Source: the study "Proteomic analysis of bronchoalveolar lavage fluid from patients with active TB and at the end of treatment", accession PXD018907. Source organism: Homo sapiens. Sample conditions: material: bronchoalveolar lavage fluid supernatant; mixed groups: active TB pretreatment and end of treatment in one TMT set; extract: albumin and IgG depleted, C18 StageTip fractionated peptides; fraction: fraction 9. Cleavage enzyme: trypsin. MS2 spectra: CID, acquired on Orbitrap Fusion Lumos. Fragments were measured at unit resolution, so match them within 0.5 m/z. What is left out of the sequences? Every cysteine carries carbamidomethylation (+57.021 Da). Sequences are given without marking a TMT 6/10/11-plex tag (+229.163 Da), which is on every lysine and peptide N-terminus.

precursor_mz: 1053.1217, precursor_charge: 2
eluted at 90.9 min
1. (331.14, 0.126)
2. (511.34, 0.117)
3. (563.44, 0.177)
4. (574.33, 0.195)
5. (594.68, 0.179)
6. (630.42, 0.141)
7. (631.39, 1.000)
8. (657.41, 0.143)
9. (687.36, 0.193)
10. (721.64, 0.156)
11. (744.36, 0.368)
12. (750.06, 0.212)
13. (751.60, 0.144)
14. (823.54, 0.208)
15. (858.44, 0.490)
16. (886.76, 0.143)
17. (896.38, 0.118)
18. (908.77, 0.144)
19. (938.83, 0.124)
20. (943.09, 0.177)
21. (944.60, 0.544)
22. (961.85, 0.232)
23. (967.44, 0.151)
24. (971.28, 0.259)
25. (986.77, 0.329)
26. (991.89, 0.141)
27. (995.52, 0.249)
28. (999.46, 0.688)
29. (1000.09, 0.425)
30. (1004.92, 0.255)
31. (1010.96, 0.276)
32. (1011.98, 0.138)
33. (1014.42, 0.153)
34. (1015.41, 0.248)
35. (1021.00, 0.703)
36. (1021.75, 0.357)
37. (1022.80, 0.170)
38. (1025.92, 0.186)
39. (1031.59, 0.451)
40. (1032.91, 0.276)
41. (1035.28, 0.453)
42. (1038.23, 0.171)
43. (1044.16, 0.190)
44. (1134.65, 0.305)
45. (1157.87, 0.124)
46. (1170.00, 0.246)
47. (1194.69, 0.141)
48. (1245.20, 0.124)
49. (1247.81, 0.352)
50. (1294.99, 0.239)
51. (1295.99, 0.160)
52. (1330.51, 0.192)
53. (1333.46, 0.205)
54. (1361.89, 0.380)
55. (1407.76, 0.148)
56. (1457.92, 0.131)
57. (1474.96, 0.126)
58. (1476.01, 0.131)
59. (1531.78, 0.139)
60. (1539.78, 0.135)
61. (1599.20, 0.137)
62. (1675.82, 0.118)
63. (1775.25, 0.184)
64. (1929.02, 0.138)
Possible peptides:
  TVSLGGNYLLNIGPTK	confident, 99%
Elemental formula: C90[13C]8H163N21[15N]2O27
Calculated monoisotopic mass: 2104.2298 Da
Matched intensity: 30%
Backbone bonds with an ion: 9 of 15
Protein: Tissue alpha-L-fucosidase (FUCA1, P04066)
Position in protein: 328-343
Protein's organism: Homo sapiens
Measured neutral mass: 2104.229 Da
Residues whose order the peaks leave open: S3-L4, Y8-L9, L10-I12, P14-K16
Fragment matches: 631.39 y4, 858.44 y6 or b7, 1361.89 y10, 744.36 b6 or y5, 1247.81 y9, 1134.65 b9, 574.33 y3, 687.36 b5, 1044.16 p-H2O^2, 1775.25 y15, 630.42 b4, 1531.78 b13, 1457.92 y12-H2O or b12-NH3, 1476.01 y12, 1474.96 b12, 331.14 b1, 1675.82 y14